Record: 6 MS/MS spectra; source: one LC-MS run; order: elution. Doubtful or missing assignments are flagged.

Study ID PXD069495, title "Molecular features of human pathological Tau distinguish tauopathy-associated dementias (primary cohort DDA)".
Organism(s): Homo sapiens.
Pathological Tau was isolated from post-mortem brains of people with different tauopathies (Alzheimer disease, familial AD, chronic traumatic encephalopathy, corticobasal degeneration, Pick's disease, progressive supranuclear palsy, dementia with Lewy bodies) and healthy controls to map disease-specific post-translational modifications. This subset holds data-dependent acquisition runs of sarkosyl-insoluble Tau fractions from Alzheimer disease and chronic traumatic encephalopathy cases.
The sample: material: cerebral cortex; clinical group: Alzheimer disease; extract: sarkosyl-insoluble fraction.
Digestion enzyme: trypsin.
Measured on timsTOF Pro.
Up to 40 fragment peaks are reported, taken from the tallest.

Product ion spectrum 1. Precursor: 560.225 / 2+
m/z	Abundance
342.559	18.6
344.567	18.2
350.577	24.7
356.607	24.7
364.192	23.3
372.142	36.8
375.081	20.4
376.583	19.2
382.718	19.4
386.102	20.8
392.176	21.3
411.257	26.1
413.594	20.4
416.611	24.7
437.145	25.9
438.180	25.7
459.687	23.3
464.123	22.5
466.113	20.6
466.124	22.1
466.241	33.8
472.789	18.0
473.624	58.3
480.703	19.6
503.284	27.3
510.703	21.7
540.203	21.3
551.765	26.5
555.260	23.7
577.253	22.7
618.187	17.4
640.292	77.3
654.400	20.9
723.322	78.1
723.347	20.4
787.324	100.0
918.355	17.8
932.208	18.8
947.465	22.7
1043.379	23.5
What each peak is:
- y3 +QYR, 466.241
- y4 +C[+71.0371], 640.292
- y5 +M[+15.9949], 787.324
- y6 +M, 918.355
- y6++, 459.687
- y5-CH4SO, 723.322
Assignment: SNMM[+15.9949]C[+71.0371]QYR
Match probability: 98%
Alternative assignments: none in contention
Matched intensity: 29%
Bonds covered: 4 of 7
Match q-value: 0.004

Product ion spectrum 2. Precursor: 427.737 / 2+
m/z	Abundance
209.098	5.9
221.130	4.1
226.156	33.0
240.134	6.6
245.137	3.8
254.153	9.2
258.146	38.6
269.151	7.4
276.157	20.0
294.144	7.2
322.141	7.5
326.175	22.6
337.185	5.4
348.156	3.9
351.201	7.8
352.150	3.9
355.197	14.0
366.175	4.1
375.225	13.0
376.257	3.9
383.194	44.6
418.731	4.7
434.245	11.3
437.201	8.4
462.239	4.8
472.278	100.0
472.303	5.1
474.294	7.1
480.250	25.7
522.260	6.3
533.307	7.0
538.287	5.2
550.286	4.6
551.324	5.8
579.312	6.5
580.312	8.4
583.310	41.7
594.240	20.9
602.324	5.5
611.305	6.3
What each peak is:
- y2 +EK, 276.157
- y3 +V, 375.225
- y4 +P, 472.278
- y5 +E[-18.0106], 583.310
- b4, 383.194
- b5 +P, 480.250
- b6 +V, 579.312
- y2-H2O, 258.146
- b3-H2O, 254.153
- b5-H2O, 462.239
- a4, 355.197
- a6, 551.324
- precursor-H2O++, 418.731
Assignment: GTLE[-18.0106]PVEK
Match probability: 60%
Alternative assignments: GT[-18.0106]LEPVEK 30%
Localization is not certain.

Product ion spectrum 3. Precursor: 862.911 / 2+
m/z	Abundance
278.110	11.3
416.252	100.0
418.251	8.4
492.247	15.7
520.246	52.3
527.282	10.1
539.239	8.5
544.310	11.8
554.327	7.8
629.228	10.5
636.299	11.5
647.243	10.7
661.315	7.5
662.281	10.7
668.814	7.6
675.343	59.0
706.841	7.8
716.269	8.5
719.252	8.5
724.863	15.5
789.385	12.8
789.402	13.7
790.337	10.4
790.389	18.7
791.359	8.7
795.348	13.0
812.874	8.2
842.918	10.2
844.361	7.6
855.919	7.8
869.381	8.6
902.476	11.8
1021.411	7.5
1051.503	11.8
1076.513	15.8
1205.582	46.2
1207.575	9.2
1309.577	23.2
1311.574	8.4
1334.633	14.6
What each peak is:
- y4, 416.252
- y5 +Q, 544.310
- y9, 1051.503
- y11 +PG, 1205.582
- y12 +E, 1334.633
- b2 +NY, 278.110
- b4 +LE, 520.246
- b11, 1309.577
- y5-NH3, 527.282
- a4, 492.247
- internal-PGKEC[+47.9847]V, 662.281
Assignment: NYLEPGKEC[+47.9847]VQPATK
Match probability: 35%
Alternative assignments: other 65%

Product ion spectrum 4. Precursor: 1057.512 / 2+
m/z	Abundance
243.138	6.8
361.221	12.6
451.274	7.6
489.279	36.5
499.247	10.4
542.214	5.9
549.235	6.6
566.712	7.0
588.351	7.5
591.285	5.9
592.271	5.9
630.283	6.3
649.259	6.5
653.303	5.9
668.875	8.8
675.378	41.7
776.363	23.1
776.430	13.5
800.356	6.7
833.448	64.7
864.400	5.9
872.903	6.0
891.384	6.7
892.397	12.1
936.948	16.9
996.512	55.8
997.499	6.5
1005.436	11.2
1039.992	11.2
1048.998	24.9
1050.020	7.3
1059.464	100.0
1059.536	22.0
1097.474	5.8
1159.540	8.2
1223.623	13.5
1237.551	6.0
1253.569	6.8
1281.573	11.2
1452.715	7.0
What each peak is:
- y3 +SVR, 361.221
- y4 +Q, 489.279
- y5 +V, 588.351
- y6 +S, 675.378
- y7 +T, 776.430
- y8 +G, 833.448
- y9 +Y, 996.512
- y11 +NL, 1223.623
- y13 +ND, 1452.715
- b2 +IE, 243.138
- b5 +AGQ, 499.247
- b7 +YN, 776.363
- b8 +D, 891.384
- b9 +N, 1005.436
- b11 +LY, 1281.573
- precursor-NH3++, 1048.998
Assignment: IEAGQYNDNLYGTSVQSVR
Match probability: 99%
Alternative assignments: none in contention
Matched intensity: 55%
Bonds covered: 13 of 18
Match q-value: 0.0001

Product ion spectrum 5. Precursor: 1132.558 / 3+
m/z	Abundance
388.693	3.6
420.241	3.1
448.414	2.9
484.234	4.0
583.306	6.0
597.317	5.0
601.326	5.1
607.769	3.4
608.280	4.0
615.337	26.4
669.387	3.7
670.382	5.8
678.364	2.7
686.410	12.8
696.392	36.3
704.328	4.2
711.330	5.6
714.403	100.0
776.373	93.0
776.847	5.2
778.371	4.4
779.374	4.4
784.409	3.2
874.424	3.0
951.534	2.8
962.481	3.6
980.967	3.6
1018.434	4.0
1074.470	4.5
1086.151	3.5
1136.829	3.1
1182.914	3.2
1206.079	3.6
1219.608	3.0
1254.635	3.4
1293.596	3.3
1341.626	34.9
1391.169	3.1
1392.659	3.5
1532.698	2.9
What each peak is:
- y5, 608.280
- y7 +PA, 776.373
- y7++, 388.693
- y9 +SV, 962.481
- y26++, 1341.626
- y27++ +V, 1391.169
- b6, 615.337
- b7 +V, 714.403
- y19-H2O++, 980.967
- b5-H2O, 484.234
- b6-H2O, 597.317
- b7-H2O, 696.392
- b10-H2O, 951.534
- a7, 686.410
Assignment: ATLTDLVPGTEYGVGISAVMN[+0.9840]SQQSVPATM[+15.9949]NAR
Match probability: 30%
Alternative assignments: ATLTDLVPGTEYGVGISAVMNSQQ[+0.9840]SVPATM[+15.9949]NAR 10%; ATLTDLVPGTEYGVGISAVMNSQ[+0.9840]QSVPATM[+15.9949]NAR 10%; other 50%
Localization is not certain.

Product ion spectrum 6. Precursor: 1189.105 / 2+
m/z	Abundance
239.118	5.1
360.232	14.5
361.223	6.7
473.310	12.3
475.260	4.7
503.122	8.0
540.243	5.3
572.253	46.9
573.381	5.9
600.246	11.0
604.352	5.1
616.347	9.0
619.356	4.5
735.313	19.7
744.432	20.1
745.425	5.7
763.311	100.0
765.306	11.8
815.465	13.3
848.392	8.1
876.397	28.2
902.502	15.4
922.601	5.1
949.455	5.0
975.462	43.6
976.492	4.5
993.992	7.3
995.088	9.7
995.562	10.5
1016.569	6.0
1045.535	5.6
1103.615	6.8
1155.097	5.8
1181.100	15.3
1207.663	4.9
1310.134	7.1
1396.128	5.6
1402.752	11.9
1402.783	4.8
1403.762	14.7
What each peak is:
- y5, 473.310
- y8 +GDV, 744.432
- y9 +A, 815.465
- y10 +S, 902.502
- y15, 1402.752
- b2 +TH, 239.118
- b5 +C[+47.9847]PI, 600.246
- b6 +Y, 763.311
- b7 +L, 876.397
- b8 +V, 975.462
- a5, 572.253
- a6, 735.313
- y15 M+1, 1403.762
Assignment: THC[+47.9847]PIYLVNVSSISAGDVIAAAK
Match probability: 40%
Alternative assignments: other 60%